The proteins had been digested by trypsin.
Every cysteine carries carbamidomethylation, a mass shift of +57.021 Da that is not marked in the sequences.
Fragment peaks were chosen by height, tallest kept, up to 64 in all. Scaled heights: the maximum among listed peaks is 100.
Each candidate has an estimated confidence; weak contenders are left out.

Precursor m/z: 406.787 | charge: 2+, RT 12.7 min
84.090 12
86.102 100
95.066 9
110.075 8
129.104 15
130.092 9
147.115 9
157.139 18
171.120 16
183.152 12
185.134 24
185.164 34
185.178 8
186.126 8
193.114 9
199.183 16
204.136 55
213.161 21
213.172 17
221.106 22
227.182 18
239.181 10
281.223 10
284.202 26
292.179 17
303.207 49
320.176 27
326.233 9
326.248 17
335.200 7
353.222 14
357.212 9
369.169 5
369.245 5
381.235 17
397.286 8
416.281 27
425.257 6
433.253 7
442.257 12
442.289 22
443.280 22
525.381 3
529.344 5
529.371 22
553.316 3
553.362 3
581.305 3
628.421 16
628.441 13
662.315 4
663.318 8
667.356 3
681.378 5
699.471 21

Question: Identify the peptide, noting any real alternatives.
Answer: LAVILVGK
Reliability: confident, 99%
Other contenders: none close

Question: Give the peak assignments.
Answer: [(129.104, "y1-H2O"), (130.092, "y1-NH3"), (147.115, "y1"), (157.139, "a2"), (185.134, "b2"), (186.126, "y2-H2O"), (204.136, "y2"), (284.202, "b3"), (303.207, "y3"), (326.248, "internal VIL"), (397.286, "b4"), (416.281, "y4"), (529.371, "y5"), (628.441, "y6"), (699.471, "y7")]

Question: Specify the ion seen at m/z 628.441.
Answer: m/z 628.441, ion y6, the last 6 residues (VILVGK), charge 1+.

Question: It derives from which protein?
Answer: Bifunctional protein FolD (folD, P56467, Helicobacter pylori), residues 39 to 46.

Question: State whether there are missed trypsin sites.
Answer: No, none.

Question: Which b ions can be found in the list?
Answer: b2, b3 and b4.